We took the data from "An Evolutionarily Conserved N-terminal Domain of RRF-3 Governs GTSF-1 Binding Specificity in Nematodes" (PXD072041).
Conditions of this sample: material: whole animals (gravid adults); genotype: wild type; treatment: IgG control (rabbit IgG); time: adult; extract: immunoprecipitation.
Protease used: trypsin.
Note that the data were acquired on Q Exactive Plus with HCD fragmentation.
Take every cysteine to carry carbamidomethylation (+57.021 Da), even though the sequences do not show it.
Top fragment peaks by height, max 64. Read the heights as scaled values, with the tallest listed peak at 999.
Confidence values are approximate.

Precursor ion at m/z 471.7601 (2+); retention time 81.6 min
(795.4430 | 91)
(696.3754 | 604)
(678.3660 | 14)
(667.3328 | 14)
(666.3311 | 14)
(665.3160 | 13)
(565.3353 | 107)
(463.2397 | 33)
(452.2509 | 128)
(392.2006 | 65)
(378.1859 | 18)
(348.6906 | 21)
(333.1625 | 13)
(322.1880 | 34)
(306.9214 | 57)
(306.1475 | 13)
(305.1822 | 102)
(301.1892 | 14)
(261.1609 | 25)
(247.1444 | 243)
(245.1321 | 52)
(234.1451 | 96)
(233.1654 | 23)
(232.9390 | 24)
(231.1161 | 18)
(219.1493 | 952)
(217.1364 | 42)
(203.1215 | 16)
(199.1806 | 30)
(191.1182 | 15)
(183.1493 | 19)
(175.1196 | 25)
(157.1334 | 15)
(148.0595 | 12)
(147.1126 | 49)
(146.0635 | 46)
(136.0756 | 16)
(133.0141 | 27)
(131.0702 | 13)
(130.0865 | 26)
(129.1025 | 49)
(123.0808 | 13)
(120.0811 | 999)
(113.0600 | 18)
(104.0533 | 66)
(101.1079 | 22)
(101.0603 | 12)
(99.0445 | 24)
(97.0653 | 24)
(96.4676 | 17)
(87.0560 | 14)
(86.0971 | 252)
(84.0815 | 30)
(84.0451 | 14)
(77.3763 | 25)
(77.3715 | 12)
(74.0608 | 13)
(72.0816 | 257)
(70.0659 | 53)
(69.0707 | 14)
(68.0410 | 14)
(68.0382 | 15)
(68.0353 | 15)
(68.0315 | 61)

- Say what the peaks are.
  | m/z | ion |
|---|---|
| 147.11 | y1 |
| 234.15 | y2 |
| 305.18 | y3 |
| 452.25 | y4 |
| 565.34 | y5 |
| 696.38 | y6 |
| 348.69 | y6²⁺ |
| 795.44 | y7 |
| 247.14 | b2 |
| 378.19 | b3 |
| 129.10 | y1-H2O |
| 130.09 | y1-NH3 |
| 678.37 | y6-H2O |
| 219.15 | a2 |
| 203.12 | VM-CO internal |
| 217.14 | ML-CO internal |
| 231.12 | VM internal |
| 233.17 | LF-CO internal |
| 245.13 | ML internal |
| 261.16 | LF internal |
| 306.15 | FAS internal |
| 392.20 | MLF internal |
| 463.24 | MLFA internal |
| 72.08 | immonium V |
| 84.08 | immonium K-NH3 |
| 86.10 | immonium L/I |
| 101.11 | immonium K |
| 104.05 | immonium M |
| 120.08 | immonium F |

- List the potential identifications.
  FVMLFASK
Certainty: very strong, 99%
Other candidates: none

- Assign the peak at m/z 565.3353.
  The ion at m/z 565.3353 is y5, corresponding to the last 5 residues (LFASK), charge 1+.